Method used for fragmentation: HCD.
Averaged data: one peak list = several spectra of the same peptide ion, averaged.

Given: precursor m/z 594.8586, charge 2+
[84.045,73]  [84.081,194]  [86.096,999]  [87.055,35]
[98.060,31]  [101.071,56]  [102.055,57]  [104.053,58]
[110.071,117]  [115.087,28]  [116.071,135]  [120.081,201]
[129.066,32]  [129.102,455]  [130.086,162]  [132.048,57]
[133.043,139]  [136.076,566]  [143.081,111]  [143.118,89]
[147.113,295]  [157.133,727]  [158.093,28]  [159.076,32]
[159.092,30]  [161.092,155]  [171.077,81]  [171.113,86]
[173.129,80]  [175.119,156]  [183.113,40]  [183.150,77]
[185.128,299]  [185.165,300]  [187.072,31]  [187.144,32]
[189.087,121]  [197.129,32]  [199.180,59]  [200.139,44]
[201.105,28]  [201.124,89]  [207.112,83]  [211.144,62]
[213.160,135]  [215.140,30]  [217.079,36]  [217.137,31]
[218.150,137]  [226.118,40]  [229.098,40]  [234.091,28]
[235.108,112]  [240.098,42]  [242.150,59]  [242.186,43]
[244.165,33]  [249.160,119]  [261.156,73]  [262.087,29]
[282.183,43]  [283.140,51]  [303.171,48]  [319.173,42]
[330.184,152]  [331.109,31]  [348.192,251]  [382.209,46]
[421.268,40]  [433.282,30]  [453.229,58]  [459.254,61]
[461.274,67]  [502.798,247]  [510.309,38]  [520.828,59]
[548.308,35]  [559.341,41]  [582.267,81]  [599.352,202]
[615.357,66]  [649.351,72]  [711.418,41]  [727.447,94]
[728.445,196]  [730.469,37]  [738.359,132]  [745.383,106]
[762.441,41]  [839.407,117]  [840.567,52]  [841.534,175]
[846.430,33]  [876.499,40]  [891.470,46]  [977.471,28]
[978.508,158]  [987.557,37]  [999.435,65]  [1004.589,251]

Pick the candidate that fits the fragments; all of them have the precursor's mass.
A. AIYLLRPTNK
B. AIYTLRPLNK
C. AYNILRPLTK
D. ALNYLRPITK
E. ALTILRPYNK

A; AIYLLRPTNK. Matching the b and y ions to the spectrum gives 14 for A, 9 for B, 4 for C, 5 for D and 6 for E.

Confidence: firm, 99%
Fragment ions:
| m/z | ion |
|---|---|
| 147.113 | y1 |
| 261.156 | y2 |
| 459.254 | y4 |
| 615.357 | y5 |
| 728.445 | y6 |
| 841.534 | y7 |
| 421.268 | y7^2 |
| 1004.589 | y8 |
| 502.798 | y8^2 |
| 559.341 | y9^2 |
| 185.128 | b2 |
| 348.192 | b3 |
| 461.274 | b4 |
| 730.469 | b6 |
| 129.102 | y1-18 |
| 130.086 | y1-17 |
| 711.418 | y6-17 |
| 987.557 | y8-17 |
| 330.184 | b3-18 |
| 157.133 | a2 |
| 433.282 | a4 |
| 84.081 | immonium K-17 |
| 86.096 | immonium L/I |
| 87.055 | immonium N |
| 136.076 | immonium Y |